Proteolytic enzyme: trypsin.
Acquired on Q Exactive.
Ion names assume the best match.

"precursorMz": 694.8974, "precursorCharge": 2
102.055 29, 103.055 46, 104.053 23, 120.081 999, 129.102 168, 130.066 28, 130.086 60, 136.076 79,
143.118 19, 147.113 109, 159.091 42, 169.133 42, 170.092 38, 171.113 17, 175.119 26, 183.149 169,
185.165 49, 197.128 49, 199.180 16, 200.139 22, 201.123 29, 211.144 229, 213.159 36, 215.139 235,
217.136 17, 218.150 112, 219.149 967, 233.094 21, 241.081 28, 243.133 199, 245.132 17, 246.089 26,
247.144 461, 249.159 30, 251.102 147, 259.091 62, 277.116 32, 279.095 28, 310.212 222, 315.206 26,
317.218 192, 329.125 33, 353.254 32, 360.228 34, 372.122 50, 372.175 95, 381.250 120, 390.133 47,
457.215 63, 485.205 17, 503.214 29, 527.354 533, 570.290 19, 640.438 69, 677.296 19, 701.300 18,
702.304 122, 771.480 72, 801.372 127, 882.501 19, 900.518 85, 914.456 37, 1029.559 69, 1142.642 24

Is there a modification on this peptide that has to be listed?
No modification to report.

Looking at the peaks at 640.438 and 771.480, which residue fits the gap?
That is a gap of 131.042, so it matches methionine (M) (residue mass 131.040).

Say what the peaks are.
147.113  y(1) +K
218.150  y(2) +A
317.218  y(3) +V
527.354  y(5) +PI
640.438  y(6) +I
771.480  y(7) +M
900.518  y(8) +E
1029.559  y(9) +E
1142.642  y(10) +I
247.144  b(2) +FV
360.228  b(3) +I
129.102  y(1)-H2O
130.086  y(1)-NH3
200.139  y(2)-H2O
201.123  y(2)-NH3
219.149  a(2)
143.118  int(VA-CO)
171.113  int(VA)
183.149  int(IP-CO)
185.165  int(VI-CO)
211.144  int(IP)
213.159  int(VI)
215.139  int(IE-CO)
217.136  int(MI-CO)
241.081  int(EE-H2O)
243.133  int(IE)
245.132  int(MI)
259.091  int(EE)
310.212  int(PIV)
372.122  int(EEM-H2O)
372.175  int(IEE)
381.250  int(PIVA)
390.133  int(EEM)
503.214  int(IEEM)
102.055  imm(E)
104.053  imm(M)
120.081  imm(F)

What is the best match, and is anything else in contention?
FVIEEMIPIVAK
Confidence in the match: almost certain, 99%

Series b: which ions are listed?
b2 and b3.